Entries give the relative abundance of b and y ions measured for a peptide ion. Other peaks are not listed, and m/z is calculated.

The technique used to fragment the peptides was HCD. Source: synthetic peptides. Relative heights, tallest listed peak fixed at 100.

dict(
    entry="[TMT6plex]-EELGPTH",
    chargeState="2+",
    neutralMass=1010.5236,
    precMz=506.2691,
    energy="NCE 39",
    ions=[(156.077,100,"y1"),(257.124,4,"y2"),(354.177,5,"y3"),(359.213,18,"b1"),(411.199,5,"y4"),(488.255,63,"b2"),(524.283,2,"y5"),(601.339,30,"b3"),(653.325,2,"y6"),(658.361,77,"b4"),(755.414,7,"b5"),(856.461,17,"b6")]
)

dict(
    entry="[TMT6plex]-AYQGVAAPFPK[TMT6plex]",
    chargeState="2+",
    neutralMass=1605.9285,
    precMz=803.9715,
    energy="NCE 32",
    ions=[(301.207,23,"b1"),(376.276,6,"y1"),(464.271,20,"b2"),(473.328,100,"y2"),(592.329,23,"b3"),(620.397,5,"y3"),(649.351,19,"b4"),(717.450,82,"y4"),(748.419,36,"b5"),(788.487,25,"y5"),(819.456,44,"b6"),(859.524,29,"y6"),(890.493,73,"b7"),(958.592,5,"y7"),(987.546,3,"b8"),(1015.614,17,"y8"),(1134.615,28,"b9"),(1143.672,6,"y9"),(1306.736,9,"y10")]
)

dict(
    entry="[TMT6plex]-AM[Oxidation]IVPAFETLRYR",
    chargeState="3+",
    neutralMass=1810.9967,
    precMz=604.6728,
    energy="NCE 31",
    ions=[(175.119,71,"y1"),(301.207,38,"b1"),(338.182,19,"y2"),(354.711,86,"y5²⁺"),(419.233,10,"y6²⁺"),(448.243,40,"b2"),(492.767,18,"y7²⁺"),(561.327,100,"b3"),(576.812,97,"y9²⁺"),(626.346,23,"y10²⁺"),(660.395,92,"b4"),(682.888,26,"y11²⁺"),(708.415,12,"y5"),(737.918,32,"b11²⁺"),(756.406,19,"y12²⁺"),(819.450,36,"b12²⁺"),(837.458,13,"y6"),(984.526,17,"y7"),(1055.563,11,"y8"),(1104.596,13,"b8"),(1152.616,59,"y9")]
)

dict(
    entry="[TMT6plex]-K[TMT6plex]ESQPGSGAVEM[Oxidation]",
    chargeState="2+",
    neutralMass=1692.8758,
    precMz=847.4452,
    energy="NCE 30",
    ions=[(166.053,15,"y1"),(295.096,12,"y2"),(394.164,6,"y3"),(543.321,4,"b6²⁺"),(586.837,9,"b7²⁺"),(587.428,4,"b1"),(615.348,16,"b8²⁺"),(650.867,93,"b9²⁺"),(700.401,87,"b10²⁺"),(716.471,6,"b2"),(763.329,22,"y8"),(764.922,100,"b11²⁺"),(931.561,50,"b4"),(1085.635,6,"b6"),(1172.668,7,"b7"),(1229.689,6,"b8"),(1300.726,21,"b9"),(1399.795,13,"b10"),(1528.837,4,"b11")]
)

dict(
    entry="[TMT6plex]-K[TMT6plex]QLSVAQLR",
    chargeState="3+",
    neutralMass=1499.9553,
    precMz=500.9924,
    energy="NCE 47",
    ions=[(175.119,89,"y1"),(288.203,10,"y2"),(294.218,22,"b1²⁺"),(358.247,43,"b2²⁺"),(414.789,40,"b3²⁺"),(416.262,6,"y3"),(458.305,100,"b4²⁺"),(487.299,14,"y4"),(507.839,33,"b5²⁺"),(543.358,15,"b6²⁺"),(586.367,8,"y5"),(607.387,3,"b7²⁺"),(673.399,20,"y6"),(715.487,3,"b2"),(786.483,8,"y7"),(828.571,3,"b3"),(914.542,8,"y8")]
)

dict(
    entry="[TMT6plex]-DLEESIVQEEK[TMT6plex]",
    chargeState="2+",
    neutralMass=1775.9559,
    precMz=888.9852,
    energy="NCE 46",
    ions=[(345.197,100,"b1"),(376.276,18,"y1"),(458.281,26,"b2"),(505.318,9,"y2"),(587.324,44,"b3"),(634.361,5,"y3"),(716.366,46,"b4"),(762.419,3,"y4"),(803.398,39,"b5"),(861.488,3,"y5"),(916.482,6,"b6"),(1015.551,2,"b7")]
)

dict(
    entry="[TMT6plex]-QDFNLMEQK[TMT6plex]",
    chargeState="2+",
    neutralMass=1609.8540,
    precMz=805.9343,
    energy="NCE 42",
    ions=[(358.229,38,"b1"),(376.276,30,"y1"),(473.256,100,"b2"),(504.334,25,"y2"),(620.324,23,"b3"),(633.377,18,"y3"),(734.367,72,"b4"),(764.417,15,"y4"),(847.451,28,"b5"),(877.501,7,"y5"),(978.492,12,"b6"),(991.544,4,"y6"),(1107.534,7,"b7"),(1138.613,4,"y7"),(1235.593,2,"b8"),(1253.640,4,"y8")]
)

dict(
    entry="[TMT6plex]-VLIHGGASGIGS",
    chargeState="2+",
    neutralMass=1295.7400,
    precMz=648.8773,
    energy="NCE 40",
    ions=[(106.050,2,"y1"),(163.071,3,"y2"),(329.239,16,"b1"),(403.758,100,"b6²⁺"),(439.276,36,"b7²⁺"),(442.323,47,"b2"),(482.793,14,"b8²⁺"),(511.303,24,"b9²⁺"),(555.407,69,"b3"),(692.466,11,"b4"),(749.487,3,"b5"),(806.509,4,"b6"),(877.546,2,"b7"),(1021.599,1,"b9")]
)

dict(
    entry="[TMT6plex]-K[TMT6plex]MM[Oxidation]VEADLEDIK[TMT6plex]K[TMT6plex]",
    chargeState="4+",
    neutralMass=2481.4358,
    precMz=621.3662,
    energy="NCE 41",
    ions=[(294.218,24,"b1²⁺"),(359.738,31,"b2²⁺"),(367.270,7,"y2²⁺"),(376.276,57,"y1"),(423.812,100,"y3²⁺"),(433.256,12,"b3²⁺"),(481.326,23,"y4²⁺"),(482.790,4,"b4²⁺"),(545.847,11,"y5²⁺"),(547.311,8,"b5²⁺"),(582.830,2,"b6²⁺"),(587.428,10,"b1"),(602.389,50,"y6²⁺"),(640.343,18,"b7²⁺"),(659.903,12,"y7²⁺"),(695.421,19,"y8²⁺"),(696.885,2,"b8²⁺"),(703.063,1,"b12³⁺"),(718.469,7,"b2"),(733.534,11,"y2"),(759.943,14,"y9²⁺"),(761.406,2,"b9²⁺"),(809.477,8,"y10²⁺"),(818.920,5,"b10²⁺"),(846.618,6,"y3"),(865.504,1,"b3"),(961.645,6,"y4"),(1054.091,23,"b12²⁺"),(1090.687,6,"y5"),(1203.771,2,"y6"),(1318.798,2,"y7"),(1389.835,2,"y8")]
)

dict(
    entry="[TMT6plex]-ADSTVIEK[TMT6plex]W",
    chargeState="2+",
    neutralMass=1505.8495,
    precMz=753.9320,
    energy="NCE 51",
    ions=[(301.207,28,"b1"),(416.234,100,"b2"),(503.266,61,"b3"),(562.355,9,"y2"),(604.314,79,"b4"),(691.398,4,"y3"),(703.382,23,"b5"),(804.482,2,"y4"),(816.466,6,"b6"),(945.509,1,"b7")]
)

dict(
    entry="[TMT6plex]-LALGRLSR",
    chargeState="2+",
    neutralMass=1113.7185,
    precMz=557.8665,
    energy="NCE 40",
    ions=[(175.119,100,"y1"),(262.151,11,"y2"),(343.254,59,"b1"),(370.753,36,"b5²⁺"),(375.235,13,"y3"),(386.743,3,"y7²⁺"),(414.291,58,"b2"),(427.295,6,"b6²⁺"),(470.811,30,"b7²⁺"),(527.375,38,"b3"),(531.336,6,"y4"),(584.397,22,"b4"),(588.358,7,"y5"),(701.442,7,"y6"),(740.498,14,"b5"),(772.479,22,"y7")]
)

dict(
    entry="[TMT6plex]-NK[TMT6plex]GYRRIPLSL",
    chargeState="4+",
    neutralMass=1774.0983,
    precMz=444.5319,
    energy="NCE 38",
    ions=[(132.102,100,"y1"),(219.134,72,"y2"),(332.218,3,"y3"),(344.213,21,"b1"),(351.239,21,"b2²⁺"),(359.891,15,"b5³⁺"),(379.750,26,"b3²⁺"),(411.924,67,"b6³⁺"),(429.271,23,"y4"),(461.282,18,"b4²⁺"),(477.971,10,"y10³⁺"),(481.970,36,"b8³⁺"),(509.314,5,"y8²⁺"),(519.664,15,"b9³⁺"),(537.825,5,"y9²⁺"),(539.332,41,"b5²⁺"),(548.675,15,"b10³⁺"),(617.383,10,"b6²⁺"),(698.456,5,"y6"),(722.451,10,"b8²⁺")]
)

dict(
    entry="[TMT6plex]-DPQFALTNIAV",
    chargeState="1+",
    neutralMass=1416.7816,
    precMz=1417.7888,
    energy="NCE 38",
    ions=[(345.197,100,"b1"),(442.250,10,"b2"),(570.308,47,"b3"),(717.377,55,"b4"),(788.414,59,"b5"),(901.498,26,"b6"),(1002.546,11,"b7"),(1116.589,15,"b8"),(1229.673,2,"b9"),(1300.710,1,"b10")]
)